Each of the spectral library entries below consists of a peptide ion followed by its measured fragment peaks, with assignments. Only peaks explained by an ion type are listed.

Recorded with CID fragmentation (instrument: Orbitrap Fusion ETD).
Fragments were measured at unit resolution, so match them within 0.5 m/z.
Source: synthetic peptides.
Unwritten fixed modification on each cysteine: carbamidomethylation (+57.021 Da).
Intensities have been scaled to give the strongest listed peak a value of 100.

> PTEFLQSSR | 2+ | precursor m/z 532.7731
```
171.17 ... 11 a2+
181.08 ... 9 b2-H2O+
199.11 ... 16 b2+
310.17 ... 29 b3-H2O+
328.18 ... 14 b3+
349.21 ... 38 y3+
447.21 ... 11 a4+
457.26 ... 10 b4-H2O+
475.32 ... 34 b4+
477.29 ... 59 y4+
478.26 ... 12 y4+ isotope
523.59 ... 96 parent-H2O++
588.28 ... 19 b5+
590.35 ... 46 y5+
591.33 ... 16 y5+ isotope
698.45 ... 9 b6-H2O+
716.37 ... 19 b6+
737.40 ... 76 y6+
738.43 ... 24 y6+ isotope
866.45 ... 100 y7+
867.46 ... 42 y7+ isotope
967.49 ... 35 y8+
968.43 ... 18 y8+ isotope
```
Reliability: very strong

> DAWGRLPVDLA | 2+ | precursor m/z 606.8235
```
318.21 ... 2 y3+
373.21 ... 2 b3+
504.83 ... 3 y9-H2O++
505.99 ... 15 b9++
514.22 ... 31 y5+
515.34 ... 4 y5+ isotope
562.57 ... 100 b10++
586.24 ... 5 b5+
587.34 ... 2 b5+ isotope
597.64 ... 10 parent-H2O++
627.38 ... 4 y6+
699.40 ... 17 b6+
700.35 ... 5 b6+ isotope
840.53 ... 8 y8+
841.51 ... 4 y8+ isotope
895.46 ... 10 b8+
896.44 ... 5 b8+ isotope
1010.52 ... 9 b9+
1011.49 ... 5 b9+ isotope
```
Reliability: very strong

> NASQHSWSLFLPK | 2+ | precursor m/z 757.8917
```
244.24 ... 15 y2+
357.26 ... 10 y3+
538.28 ... 9 b5+
625.34 ... 10 b6+
665.59 ... 34 y11++
704.44 ... 10 y6+
748.66 ... 100 parent-H2O++
890.54 ... 13 y7+
977.54 ... 22 y8+
978.56 ... 13 y8+ isotope
1114.57 ... 23 y9+
1115.58 ... 15 y9+ isotope
1158.46 ... 17 b10+
1253.65 ... 10 b11-H2O+
1271.58 ... 50 b11+
1272.60 ... 26 b11+ isotope
```
Reliability: very strong

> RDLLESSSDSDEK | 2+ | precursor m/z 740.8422
```
258.13 ... 26 y2-H2O+
272.14 ... 8 b2+
276.20 ... 26 y2+
478.26 ... 39 y4+
479.25 ... 11 y4+ isotope
498.31 ... 16 b4+
499.32 ... 5 b4+ isotope
627.42 ... 32 b5+
628.39 ... 12 b5+ isotope
680.36 ... 5 y6+
697.33 ... 8 b6-NH3+
714.50 ... 14 b6+
715.45 ... 5 b6+ isotope
732.14 ... 78 parent-H2O++
767.34 ... 4 y7+
801.40 ... 7 b7+
854.33 ... 21 y8+
855.41 ... 7 y8+ isotope
888.50 ... 7 b8+
889.53 ... 4 b8+ isotope
983.35 ... 7 y9+
984.41 ... 5 y9+ isotope
1003.45 ... 79 b9+
1004.44 ... 42 b9+ isotope
1090.48 ... 6 b10+
1091.58 ... 5 b10+ isotope
1187.52 ... 4 b11-H2O+
1188.45 ... 5 b11-NH3+
1189.45 ... 4 b11-NH3+ isotope
1205.52 ... 100 b11+
1206.49 ... 62 b11+ isotope
1209.51 ... 9 y11+
1210.57 ... 5 y11+ isotope
1334.52 ... 29 b12+
1335.54 ... 21 b12+ isotope
```
Reliability: very strong

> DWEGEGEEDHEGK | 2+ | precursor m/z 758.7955
```
274.12 ... 21 a2+
284.17 ... 19 b2-H2O+
302.15 ... 25 b2+
413.27 ... 46 b3-H2O+ or y7-H2O++
431.19 ... 15 b3+
470.18 ... 30 y4+ or b4-H2O+
543.68 ... 12 y10++
585.31 ... 19 y5+
599.35 ... 51 y11-H2O++ or b5-H2O+
608.26 ... 33 y11++
617.30 ... 13 b5+
701.44 ... 99 y12++
714.35 ... 37 y6+
715.40 ... 12 y6+ isotope
749.66 ... 76 parent-H2O++
803.31 ... 10 b7+
843.36 ... 13 y7+
882.37 ... 9 y8-H2O+
900.38 ... 86 y8+
901.37 ... 31 y8+ isotope
932.36 ... 8 b8+
1029.41 ... 21 y9+
1030.44 ... 8 y9+ isotope
1068.41 ... 13 y10-H2O+
1086.43 ... 100 y10+
1087.40 ... 45 y10+ isotope
1184.47 ... 11 b10+
1197.48 ... 12 y11-H2O+
1215.46 ... 35 y11+
1216.42 ... 15 y11+ isotope
1313.49 ... 19 b11+
1314.45 ... 9 b11+ isotope
```
Reliability: very strong